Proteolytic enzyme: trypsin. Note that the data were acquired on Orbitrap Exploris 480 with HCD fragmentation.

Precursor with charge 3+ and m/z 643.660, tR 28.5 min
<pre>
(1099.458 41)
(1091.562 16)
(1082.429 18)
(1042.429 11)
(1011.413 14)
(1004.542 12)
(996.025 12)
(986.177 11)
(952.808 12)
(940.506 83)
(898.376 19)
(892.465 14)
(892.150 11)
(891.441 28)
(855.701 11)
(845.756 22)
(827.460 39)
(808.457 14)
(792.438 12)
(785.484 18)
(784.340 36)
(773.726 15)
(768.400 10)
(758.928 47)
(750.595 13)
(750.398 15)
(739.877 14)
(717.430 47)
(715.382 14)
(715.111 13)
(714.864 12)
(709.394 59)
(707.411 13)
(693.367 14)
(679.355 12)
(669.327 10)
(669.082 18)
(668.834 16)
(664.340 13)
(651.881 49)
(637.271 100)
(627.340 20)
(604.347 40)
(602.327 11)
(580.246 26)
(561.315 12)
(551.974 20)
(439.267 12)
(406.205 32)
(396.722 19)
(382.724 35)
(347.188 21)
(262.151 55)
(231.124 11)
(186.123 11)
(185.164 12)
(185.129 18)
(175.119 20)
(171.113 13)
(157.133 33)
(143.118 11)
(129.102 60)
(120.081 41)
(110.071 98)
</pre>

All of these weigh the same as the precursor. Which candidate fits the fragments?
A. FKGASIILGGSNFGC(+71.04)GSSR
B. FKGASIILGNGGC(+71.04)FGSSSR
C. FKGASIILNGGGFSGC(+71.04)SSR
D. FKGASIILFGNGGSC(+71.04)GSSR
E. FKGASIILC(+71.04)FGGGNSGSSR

A, FKGASIILGGSNFGC(+71.04)GSSR. For the b and y ions, the match counts are 12 for A, 7 for B, 7 for C, 8 for D and 8 for E.

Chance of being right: 90%
Interpreted peaks: {"120.081": "Imm-F", "175.119": "y1+", "262.151": "y2+", "406.205": "y4+", "580.246": "y5+", "604.347": "b6+", "637.271": "y6+", "717.430": "b7+", "784.340": "y7+", "891.441": "y18++", "898.376": "y8+", "1042.429": "y10+", "1082.429": "y11-NH3+", "1099.458": "y11+"}